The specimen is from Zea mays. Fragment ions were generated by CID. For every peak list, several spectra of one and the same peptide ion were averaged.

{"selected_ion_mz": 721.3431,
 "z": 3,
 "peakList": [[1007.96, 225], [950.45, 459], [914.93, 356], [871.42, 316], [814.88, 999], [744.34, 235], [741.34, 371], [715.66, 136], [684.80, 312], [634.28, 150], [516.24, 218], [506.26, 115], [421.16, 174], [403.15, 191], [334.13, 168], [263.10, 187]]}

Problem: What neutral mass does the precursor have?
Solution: M = (m/z − 1.00728) × 3 = 2161.007 Da.

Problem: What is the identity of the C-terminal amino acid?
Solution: That is arginine (R).

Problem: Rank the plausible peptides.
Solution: FDASIFLTSGNHQPDEVER
P(correct): 0.99

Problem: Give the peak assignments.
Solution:
  263.10 b_2
  334.13 b_3
  403.15 b_4-H2O
  421.16 b_4
  516.24 b_5-H2O
  634.28 y_11++
  684.80 y_12++
  741.34 y_13++
  744.34 y_6
  814.88 y_14++
  871.42 y_15++
  914.93 y_16++
  950.45 y_17++
  1007.96 y_18++